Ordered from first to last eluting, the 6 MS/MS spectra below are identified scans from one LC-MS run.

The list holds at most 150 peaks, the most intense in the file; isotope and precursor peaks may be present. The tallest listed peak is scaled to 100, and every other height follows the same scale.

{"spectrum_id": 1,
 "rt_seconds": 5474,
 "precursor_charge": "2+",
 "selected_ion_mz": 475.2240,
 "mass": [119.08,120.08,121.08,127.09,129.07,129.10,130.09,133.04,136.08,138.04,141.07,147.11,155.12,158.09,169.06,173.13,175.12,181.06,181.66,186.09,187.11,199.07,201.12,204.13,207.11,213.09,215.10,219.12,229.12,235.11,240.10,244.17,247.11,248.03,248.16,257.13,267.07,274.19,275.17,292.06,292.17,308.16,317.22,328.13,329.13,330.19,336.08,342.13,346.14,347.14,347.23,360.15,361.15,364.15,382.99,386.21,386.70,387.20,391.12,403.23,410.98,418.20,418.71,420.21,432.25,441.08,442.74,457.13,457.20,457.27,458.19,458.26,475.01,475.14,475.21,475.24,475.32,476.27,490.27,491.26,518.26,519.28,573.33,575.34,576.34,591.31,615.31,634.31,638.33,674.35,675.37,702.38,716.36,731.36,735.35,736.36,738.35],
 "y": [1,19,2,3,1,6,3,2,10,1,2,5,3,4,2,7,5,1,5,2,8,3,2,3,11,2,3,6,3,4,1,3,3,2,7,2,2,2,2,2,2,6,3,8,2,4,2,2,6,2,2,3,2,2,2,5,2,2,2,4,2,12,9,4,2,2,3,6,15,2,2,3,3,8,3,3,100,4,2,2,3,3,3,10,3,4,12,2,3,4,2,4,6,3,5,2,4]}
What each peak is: 175.12 (y1 +R); 420.21 (y4 +GMG); 519.28 (y5 +V); 634.31 (y6 +D); 735.35 (y7 +T); 215.10 (b2 +DV); 158.09 (y1-NH3); 187.11 (a2)
Matches:
  DVTDVGMGR [0.90]
Intensity explained: 7%; Measured neutral mass: 948.433 Da; Residues the ladder does not order: D1-V2, G6-G8
Likely co-fragmented peptide: AYTPDEVR [z=2] - 235.11 (b2); 274.19 (y2); 403.23 (y3); 518.26 (y4); 615.31 (y5); 716.36 (y6)

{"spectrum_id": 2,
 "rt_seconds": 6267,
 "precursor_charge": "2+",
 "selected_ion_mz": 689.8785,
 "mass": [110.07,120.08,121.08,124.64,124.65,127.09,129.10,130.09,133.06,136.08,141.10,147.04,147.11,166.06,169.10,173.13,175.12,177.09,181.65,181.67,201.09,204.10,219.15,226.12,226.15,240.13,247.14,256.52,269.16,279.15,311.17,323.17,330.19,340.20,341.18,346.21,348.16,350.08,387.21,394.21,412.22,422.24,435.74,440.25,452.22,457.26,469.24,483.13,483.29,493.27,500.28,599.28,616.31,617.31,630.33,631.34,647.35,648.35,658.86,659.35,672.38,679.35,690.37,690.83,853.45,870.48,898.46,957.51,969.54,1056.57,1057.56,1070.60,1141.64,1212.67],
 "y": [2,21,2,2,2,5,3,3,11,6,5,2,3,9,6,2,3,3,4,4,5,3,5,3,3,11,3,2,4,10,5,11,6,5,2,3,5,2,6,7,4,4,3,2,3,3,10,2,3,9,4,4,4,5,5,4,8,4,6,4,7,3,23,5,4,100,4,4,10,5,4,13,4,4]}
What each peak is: 175.12 (y1 +R); 387.21 (y3 +DP); 957.51 (y8); 1056.57 (y9 +V); 169.10 (b2 +AP); 226.12 (b3 +G); 323.17 (b4 +P); 422.24 (b5 +V); 141.10 (a2)
Matches:
  APGPVLALLC[+57.0215]DPR [0.90]
Intensity explained: 10%; From protein: N-acetylglucosamine-6-phosphate deacetylase (nagA, O53382); Location: 222-234; Organism: Mycobacterium tuberculosis; Measured neutral mass: 1377.742 Da; Residues the ladder does not order: A1-P2, L6-C10, D11-P12

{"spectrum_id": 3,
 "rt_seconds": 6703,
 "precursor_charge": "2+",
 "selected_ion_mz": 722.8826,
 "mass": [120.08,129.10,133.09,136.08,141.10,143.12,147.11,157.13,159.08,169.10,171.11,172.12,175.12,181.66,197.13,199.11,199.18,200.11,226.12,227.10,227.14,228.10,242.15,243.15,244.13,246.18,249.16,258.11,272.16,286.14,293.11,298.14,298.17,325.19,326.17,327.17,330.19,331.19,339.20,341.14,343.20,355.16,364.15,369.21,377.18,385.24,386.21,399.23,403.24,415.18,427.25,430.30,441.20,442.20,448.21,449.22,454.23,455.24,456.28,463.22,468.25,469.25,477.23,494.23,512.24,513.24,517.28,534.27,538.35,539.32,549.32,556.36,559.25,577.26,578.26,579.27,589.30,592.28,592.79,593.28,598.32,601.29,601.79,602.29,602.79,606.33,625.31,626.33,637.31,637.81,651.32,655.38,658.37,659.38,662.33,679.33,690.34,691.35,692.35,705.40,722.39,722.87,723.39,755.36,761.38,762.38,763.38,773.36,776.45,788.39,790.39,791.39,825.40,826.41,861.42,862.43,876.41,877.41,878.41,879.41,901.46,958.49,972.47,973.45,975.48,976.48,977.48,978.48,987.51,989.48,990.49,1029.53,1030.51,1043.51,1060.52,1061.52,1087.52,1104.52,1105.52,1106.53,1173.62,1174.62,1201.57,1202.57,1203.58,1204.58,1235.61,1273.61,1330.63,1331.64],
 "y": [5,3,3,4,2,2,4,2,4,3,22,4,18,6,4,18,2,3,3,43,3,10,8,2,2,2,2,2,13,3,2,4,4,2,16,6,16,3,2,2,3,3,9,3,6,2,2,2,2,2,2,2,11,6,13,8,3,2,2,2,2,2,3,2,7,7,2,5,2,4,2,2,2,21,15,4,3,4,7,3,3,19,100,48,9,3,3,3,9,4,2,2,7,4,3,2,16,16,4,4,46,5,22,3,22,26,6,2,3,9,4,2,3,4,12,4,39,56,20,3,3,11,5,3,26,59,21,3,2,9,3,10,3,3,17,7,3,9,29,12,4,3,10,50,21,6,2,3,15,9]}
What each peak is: 147.11 (y1 +K); 403.24 (y3 +QQ); 534.27 (y4 +M); 662.33 (y5 +Q); 790.39 (y6 +Q); 861.42 (y7 +A); 989.48 (y8 +Q); 1060.52 (y9 +A); 1173.62 (y10 +L); 159.08 (b2 +SA); 272.16 (b3 +L); 385.24 (b4 +L); 456.28 (b5 +A); 655.38 (b7 +QA); 129.10 (y1-H2O); 386.21 (y3-NH3); 773.36 (y6-NH3); 972.47 (y8-NH3); 1043.51 (y9-NH3); 791.39 (y6 isotope); 990.49 (y8 isotope); 1061.52 (y9 isotope); 1174.62 (y10 isotope)
Matches:
  SALLAQAQQMQQK [0.90]
Intensity explained: 8%; From protein: Nucleoid-associated protein Rv3716c (Rv3716c, P9WNR9); Location: 8-20; Organism: Mycobacterium tuberculosis; Measured neutral mass: 1443.751 Da; Residues the ladder does not order: S1-A2
Likely co-fragmented peptide: IGAPEVDAIEASDR [z=2] - 171.11 (b2); 175.12 (y1); 242.15 (b3); 339.20 (b4); 377.18 (y3); 448.21 (y4); 468.25 (b5); 577.26 (y5); 690.34 (y6); 761.38 (y7); 876.41 (y8); 975.48 (y9); 1104.52 (y10); 1201.57 (y11)

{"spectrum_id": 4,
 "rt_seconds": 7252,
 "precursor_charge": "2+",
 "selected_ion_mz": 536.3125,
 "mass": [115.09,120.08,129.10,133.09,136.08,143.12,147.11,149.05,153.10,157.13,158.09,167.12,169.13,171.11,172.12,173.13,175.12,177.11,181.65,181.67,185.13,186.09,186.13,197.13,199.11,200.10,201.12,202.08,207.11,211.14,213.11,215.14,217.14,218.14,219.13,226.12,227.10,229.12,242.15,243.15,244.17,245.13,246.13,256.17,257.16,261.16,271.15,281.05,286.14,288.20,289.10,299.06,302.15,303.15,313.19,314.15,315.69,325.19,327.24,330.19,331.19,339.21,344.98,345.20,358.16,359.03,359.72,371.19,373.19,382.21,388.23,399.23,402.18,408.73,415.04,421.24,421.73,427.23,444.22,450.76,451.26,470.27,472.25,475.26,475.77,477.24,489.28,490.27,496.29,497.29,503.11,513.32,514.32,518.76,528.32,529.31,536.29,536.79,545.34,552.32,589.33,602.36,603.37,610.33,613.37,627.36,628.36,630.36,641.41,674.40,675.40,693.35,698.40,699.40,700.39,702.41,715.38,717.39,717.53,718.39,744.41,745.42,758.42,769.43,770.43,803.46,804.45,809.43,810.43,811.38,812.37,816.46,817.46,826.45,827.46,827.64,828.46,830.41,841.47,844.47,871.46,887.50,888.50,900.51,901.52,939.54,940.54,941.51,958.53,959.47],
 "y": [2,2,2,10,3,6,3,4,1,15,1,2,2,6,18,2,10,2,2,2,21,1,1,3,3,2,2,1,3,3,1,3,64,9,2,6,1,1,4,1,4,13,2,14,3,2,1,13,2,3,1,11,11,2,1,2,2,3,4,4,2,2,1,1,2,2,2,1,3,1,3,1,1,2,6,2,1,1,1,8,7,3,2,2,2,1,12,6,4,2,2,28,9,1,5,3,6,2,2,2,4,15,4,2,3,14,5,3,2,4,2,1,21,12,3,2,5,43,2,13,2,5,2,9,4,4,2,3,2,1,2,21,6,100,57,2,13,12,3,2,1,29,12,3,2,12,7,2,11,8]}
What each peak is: 175.12 (y1 +R); 388.23 (y3 +VN); 489.28 (y4 +T); 602.36 (y5 +I); 717.39 (y6 +D); 816.46 (y7 +V); 408.73 (y7++); 887.50 (y8 +A); 958.53 (y9 +A); 185.13 (b2 +LA); 256.17 (b3 +A); 470.27 (b5 +VD); 158.09 (y1-NH3); 472.25 (y4-NH3); 941.51 (y9-NH3); 167.12 (b2-H2O); 157.13 (a2); 242.15 (int(AAV)); 286.14 (int(AVD)); 399.23 (int(AVDI)); 186.13 (b2 isotope); 243.15 (int(AAV) isotope); 603.37 (y5 isotope); 718.39 (y6 isotope); 817.46 (y7 isotope); 888.50 (y8 isotope)
Matches:
  LAAVDITVNR [0.99]
Intensity explained: 26%; From protein: Serine hydroxymethyltransferase 2 (glyA2, P9WGI7); Location: 341-350; Organism: Mycobacterium tuberculosis; Measured neutral mass: 1070.610 Da; Residues the ladder does not order: V8-N9
Likely co-fragmented peptide: MLGAANPQLR [z=2] - 245.13 (b2); 288.20 (y2); 302.15 (b3); 373.19 (b4); 444.22 (b5); 513.32 (y4); 627.36 (y5); 698.40 (y6); 769.43 (y7); 826.45 (y8); 939.54 (y9)

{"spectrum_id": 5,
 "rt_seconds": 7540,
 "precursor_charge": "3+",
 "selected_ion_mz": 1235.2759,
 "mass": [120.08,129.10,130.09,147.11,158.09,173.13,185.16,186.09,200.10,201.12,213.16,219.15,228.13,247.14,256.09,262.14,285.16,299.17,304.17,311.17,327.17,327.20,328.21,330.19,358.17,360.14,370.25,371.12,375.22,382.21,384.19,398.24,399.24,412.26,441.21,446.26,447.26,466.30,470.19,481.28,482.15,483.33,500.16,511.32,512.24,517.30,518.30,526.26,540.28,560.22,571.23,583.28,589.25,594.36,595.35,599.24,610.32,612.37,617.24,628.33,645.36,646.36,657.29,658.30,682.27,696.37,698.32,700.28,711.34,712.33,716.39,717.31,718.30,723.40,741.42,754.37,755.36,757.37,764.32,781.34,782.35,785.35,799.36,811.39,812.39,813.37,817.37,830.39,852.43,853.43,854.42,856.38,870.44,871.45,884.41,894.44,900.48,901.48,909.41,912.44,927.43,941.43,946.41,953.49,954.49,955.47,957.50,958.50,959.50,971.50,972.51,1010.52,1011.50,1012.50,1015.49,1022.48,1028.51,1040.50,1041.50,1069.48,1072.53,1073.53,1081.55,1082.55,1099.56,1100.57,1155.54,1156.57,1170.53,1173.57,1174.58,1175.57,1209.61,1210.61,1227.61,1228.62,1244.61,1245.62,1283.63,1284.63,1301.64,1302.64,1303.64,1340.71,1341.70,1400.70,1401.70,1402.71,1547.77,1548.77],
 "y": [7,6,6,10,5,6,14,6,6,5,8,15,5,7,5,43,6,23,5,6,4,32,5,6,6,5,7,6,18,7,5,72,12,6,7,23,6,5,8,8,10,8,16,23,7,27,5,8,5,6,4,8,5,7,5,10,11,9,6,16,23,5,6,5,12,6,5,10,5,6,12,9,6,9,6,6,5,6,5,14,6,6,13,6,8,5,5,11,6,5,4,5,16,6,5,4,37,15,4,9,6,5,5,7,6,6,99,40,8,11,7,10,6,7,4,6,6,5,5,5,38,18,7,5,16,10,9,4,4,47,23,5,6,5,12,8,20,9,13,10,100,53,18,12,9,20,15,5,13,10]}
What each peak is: 147.11 (y1 +K); 262.14 (y2 +D); 375.22 (y3 +I); 446.26 (y4 +A); 517.30 (y5 +A); 645.36 (y6 +Q); 716.39 (y7 +A); 900.48 (y9 +PS); 957.50 (y10 +G); 1072.53 (y11 +D); 1173.57 (y12 +T); 1244.61 (y13 +A); 1301.64 (y14 +G); 1400.70 (y15 +V); 1547.77 (y16 +F); 213.16 (b2 +VI); 327.20 (b3 +N); 398.24 (b4 +A); 511.32 (b5 +I); 612.37 (b6 +T); 741.42 (b7 +E); 971.50 (b9 +ET); 1099.56 (b11 +GA); 1227.61 (b12 +Q); 1340.71 (b13 +I); 129.10 (y1-H2O); 130.09 (y1-NH3); 628.33 (y6-NH3); 1283.63 (y14-H2O); 894.44 (y19-NH3++); 594.36 (b6-H2O); 595.35 (b6-NH3); 723.40 (b7-H2O); 953.49 (b9-H2O); 1010.52 (b10-H2O); 1011.50 (b10-NH3); 1081.55 (b11-H2O); 1209.61 (b12-H2O); 185.16 (a2); 370.25 (a4); 483.33 (a5); 158.09 (int(NA-CO)); 173.13 (int(IS-CO)); 186.09 (int(NA)); 200.10 (int(AQ)); 201.12 (int(IS)); 219.15 (int(VF-CO)); 228.13 (int(IN)); 247.14 (int(VF)); 299.17 (int(INA)); 304.17 (int(FVG)); 358.17 (int(TGAQ)); 360.14 (int(TEE)); 384.19 (int(PSAQ)); 412.26 (int(INAI)); 526.26 (int(PSAQAA)); 120.08 (immonium F); 328.21 (b3 isotope); 399.24 (b4 isotope); 447.26 (y4 isotope); 518.30 (y5 isotope); 646.36 (y6 isotope); 901.48 (y9 isotope); 954.49 (b9-H2O isotope); 958.50 (y10 isotope); 959.50 (y10 2nd isotope); 972.51 (b9 isotope); 1012.50 (b10-NH3 isotope); 1073.53 (y11 isotope); 1100.57 (b11 isotope); 1174.58 (y12 isotope); 1175.57 (y12 2nd isotope); 1210.61 (b12-H2O isotope); 1228.62 (b12 isotope); 1245.62 (y13 isotope); 1284.63 (y14-H2O isotope); 1302.64 (y14 isotope); 1303.64 (y14 2nd isotope); 1341.70 (b13 isotope); 1401.70 (y15 isotope); 1402.71 (y15 2nd isotope); 1548.77 (y16 isotope)
Matches:
  VINAITEETGAQISIEDDGTVFVGATDGPSAQAAIDK [0.99]
Intensity explained: 74%; From protein: Polyribonucleotide nucleotidyltransferase (pnp, P9WI57); Location: 617-653; Organism: Mycobacterium tuberculosis; Measured neutral mass: 3702.806 Da; Residues the ladder does not order: V1-I2, E8-T9, G10-A11, S14-V21, P29-S30

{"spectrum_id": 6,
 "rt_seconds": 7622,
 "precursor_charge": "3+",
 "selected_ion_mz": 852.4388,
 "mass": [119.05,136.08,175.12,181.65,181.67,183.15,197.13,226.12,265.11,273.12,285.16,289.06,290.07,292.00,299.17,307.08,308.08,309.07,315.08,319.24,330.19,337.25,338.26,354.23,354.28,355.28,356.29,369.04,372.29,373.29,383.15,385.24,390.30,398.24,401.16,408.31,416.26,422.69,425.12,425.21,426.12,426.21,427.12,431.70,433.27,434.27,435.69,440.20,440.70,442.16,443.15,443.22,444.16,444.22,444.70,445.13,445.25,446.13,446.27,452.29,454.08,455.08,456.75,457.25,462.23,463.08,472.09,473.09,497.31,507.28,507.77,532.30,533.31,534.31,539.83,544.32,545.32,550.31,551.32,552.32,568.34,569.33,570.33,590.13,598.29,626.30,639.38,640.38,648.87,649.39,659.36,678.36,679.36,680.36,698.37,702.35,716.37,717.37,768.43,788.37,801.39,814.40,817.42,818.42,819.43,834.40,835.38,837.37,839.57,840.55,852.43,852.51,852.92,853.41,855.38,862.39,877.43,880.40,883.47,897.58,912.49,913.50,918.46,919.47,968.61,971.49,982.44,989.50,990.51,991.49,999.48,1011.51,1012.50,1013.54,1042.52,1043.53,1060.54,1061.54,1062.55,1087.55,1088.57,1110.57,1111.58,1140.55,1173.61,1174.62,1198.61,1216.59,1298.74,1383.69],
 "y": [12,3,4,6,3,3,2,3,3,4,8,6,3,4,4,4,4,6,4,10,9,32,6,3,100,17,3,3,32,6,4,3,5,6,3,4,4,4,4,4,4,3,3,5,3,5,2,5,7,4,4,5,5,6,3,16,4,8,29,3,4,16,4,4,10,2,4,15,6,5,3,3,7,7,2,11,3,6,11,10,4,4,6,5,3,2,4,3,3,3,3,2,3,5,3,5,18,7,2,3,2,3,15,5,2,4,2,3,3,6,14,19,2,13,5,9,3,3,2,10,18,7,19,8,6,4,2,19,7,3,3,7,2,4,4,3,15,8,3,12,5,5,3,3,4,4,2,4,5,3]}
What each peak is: 175.12 (y1 +R); 445.25 (y4 +GNV); 544.32 (y5 +V); 716.37 (y7 +GD); 817.42 (y8 +T); 918.46 (y9 +T); 989.50 (y10 +A); 1060.54 (y11 +A); 1173.61 (y12 +L); 285.16 (b3 +VGQ); 398.24 (b4 +L); 497.31 (b5 +V); 568.34 (b6 +A); 639.38 (b7 +A); 768.43 (b8 +E); 1011.51 (b10 +NE); 1110.57 (b11 +V); 971.49 (y10-H2O); 1042.52 (y11-H2O); 551.32 (b6-NH3); 273.12 (int(SGQ)); 299.17 (int(GQL)); 545.32 (y5 isotope); 717.37 (y7 isotope); 818.42 (y8 isotope); 819.43 (y8 2nd isotope); 919.47 (y9 isotope); 990.51 (y10 isotope); 1012.50 (b10 isotope); 1043.53 (y11-H2O isotope); 1061.54 (y11 isotope); 1062.55 (y11 2nd isotope); 1111.58 (b11 isotope); 1174.62 (y12 isotope)
Matches:
  VGQLVAAENEVSGQLAATTGDVGNVR [0.99]
Intensity explained: 23%; From protein: Uncharacterized protein Rv2077c (Rv2077c, P9WLL1); Location: 143-168; Organism: Mycobacterium tuberculosis; Measured neutral mass: 2554.295 Da; Residues the ladder does not order: V1-Q3, N9-E10, S12-Q14, G20-D21, G23-V25

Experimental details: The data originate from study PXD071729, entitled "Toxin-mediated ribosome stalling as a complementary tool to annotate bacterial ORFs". The material is from Mycobacterium tuberculosis H37Rv. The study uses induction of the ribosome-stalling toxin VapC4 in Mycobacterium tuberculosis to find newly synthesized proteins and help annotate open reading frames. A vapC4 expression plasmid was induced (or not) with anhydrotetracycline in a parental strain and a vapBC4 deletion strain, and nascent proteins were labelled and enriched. Proteolytic enzyme: trypsin. Spectra from Orbitrap Eclipse.